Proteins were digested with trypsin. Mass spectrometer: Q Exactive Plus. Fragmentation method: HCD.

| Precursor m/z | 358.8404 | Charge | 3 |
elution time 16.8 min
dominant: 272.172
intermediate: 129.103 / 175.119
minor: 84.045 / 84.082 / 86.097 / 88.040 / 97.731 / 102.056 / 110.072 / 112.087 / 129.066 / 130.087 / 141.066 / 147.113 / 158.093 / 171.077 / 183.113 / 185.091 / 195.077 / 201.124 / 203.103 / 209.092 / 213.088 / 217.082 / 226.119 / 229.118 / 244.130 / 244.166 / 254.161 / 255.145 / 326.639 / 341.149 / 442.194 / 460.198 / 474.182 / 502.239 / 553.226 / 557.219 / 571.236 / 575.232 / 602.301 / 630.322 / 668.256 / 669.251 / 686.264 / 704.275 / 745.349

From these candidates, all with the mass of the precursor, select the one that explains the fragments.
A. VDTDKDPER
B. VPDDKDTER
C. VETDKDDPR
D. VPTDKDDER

C (VETDKDDPR).

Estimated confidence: confident, 99%
Fragment assignments: 175.119 = y(1) +R, 272.172 = y(2) +P, 630.322 = y(5) +KDD, 745.349 = y(6) +D, 229.118 = b(2) +VE, 158.093 = y(1)-17, 254.161 = y(2)-18, 255.145 = y(2)-17, 201.124 = a(2), 185.091 = int. DP-28, 213.088 = int. DP, 217.082 = int. TD, 244.130 = int. DK, 474.182 = int. DKDD, 84.045 = E-18 immonium, 84.082 = K-17 immonium, 88.040 = D immonium, 102.056 = E immonium, 112.087 = R-17 immonium